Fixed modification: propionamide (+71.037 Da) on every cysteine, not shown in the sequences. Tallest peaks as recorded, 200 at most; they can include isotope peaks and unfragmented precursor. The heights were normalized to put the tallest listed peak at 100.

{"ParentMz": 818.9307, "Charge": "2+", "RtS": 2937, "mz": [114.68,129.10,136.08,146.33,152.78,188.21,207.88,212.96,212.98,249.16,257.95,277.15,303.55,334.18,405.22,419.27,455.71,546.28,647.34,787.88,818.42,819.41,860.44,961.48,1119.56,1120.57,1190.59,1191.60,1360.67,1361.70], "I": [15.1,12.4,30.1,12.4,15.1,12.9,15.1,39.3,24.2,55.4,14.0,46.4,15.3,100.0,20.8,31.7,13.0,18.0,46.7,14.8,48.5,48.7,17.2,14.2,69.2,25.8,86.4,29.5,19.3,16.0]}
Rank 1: LYGIAGTTNVTGDQVK
Reliability: 0.99
PTMs: none | Calculated mass: 1635.8468 Da | Precursor mass error: +0.0 ppm | Explained intensity: 62% | Bonds covered: 8 of 15 | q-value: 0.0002 | Neutral mass: 1635.847 Da | Termini: one end was not made by the enzyme | Order not fixed by the main ion series: L1-Y2, G6-T7, N9-V10, G12-K16
Fragment matches:
129.10 → y1-H2O+
136.08 → Imm-Y
249.16 → a2+
277.15 → b2+
334.18 → b3+
546.28 → y5+
647.34 → y6+
860.44 → y8+
961.48 → y9+
1119.56 → y11+
1120.57 → y11+ isotope
1190.59 → y12+
1191.60 → y12+ isotope
1360.67 → y14+

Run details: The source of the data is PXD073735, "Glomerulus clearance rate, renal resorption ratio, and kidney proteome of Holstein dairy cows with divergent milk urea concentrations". This one is from Bos taurus. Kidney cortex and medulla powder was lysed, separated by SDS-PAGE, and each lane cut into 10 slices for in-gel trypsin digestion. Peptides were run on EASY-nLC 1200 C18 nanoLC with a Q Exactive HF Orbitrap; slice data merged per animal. Digestion: trypsin. What were the spectra measured on? Q Exactive HF.